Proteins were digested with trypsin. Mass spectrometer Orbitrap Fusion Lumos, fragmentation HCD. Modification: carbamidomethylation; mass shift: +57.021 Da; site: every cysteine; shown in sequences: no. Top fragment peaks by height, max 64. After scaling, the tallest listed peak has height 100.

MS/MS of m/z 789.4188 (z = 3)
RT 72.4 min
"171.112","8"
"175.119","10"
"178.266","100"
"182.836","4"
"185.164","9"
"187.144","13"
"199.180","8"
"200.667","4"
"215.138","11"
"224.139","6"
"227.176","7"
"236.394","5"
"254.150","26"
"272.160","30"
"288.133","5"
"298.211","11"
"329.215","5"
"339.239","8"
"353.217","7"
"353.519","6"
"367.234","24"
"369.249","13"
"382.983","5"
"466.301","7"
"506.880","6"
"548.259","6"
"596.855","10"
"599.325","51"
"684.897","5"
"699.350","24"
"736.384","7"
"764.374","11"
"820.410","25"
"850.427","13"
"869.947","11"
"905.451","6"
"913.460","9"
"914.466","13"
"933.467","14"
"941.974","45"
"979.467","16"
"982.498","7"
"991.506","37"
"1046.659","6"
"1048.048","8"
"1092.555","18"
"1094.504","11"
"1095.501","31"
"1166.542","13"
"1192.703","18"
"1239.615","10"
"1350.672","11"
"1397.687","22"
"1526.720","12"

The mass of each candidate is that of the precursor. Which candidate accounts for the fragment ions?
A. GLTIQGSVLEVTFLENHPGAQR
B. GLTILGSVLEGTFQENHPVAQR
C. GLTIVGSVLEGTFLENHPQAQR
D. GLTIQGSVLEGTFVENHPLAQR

C, that is, GLTIVGSVLEGTFLENHPQAQR.

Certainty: very strong
Matched peaks: 175.119 y(1); 599.325 y(5); 736.384 y(6); 850.427 y(7); 979.467 y(8); 1092.555 y(9); 1239.615 y(10); 1397.687 y(12); 699.350 y(12)^2; 1526.720 y(13); 820.410 y(14)^2; 869.947 y(15)^2; 913.460 y(16)^2; 941.974 y(17)^2; 991.506 y(18)^2; 1048.048 y(19)^2; 171.112 b(2); 272.160 b(3); 933.467 y(17)-NH3^2; 982.498 y(18)-H2O^2; 254.150 b(3)-H2O; 367.234 b(4)-H2O; 466.301 b(5)-H2O; 187.144 internal LT-CO; 215.138 internal LT